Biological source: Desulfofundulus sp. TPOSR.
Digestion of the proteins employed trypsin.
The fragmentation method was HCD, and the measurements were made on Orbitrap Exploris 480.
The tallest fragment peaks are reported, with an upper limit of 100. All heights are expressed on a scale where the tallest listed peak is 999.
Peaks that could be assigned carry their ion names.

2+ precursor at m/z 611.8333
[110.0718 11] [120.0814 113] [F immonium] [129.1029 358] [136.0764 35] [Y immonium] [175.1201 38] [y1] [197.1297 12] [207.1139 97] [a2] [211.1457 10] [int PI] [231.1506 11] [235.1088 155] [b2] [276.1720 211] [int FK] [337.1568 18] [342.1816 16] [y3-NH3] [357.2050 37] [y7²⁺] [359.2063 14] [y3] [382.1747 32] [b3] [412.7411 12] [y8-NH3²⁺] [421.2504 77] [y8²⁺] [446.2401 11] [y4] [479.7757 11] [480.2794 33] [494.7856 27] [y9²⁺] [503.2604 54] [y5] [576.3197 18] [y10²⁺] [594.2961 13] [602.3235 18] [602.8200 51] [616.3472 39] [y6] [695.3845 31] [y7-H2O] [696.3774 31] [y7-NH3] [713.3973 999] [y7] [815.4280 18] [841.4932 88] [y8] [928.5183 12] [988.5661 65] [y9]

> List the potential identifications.
#1 AYFKPIGSPSR (secure, 99%)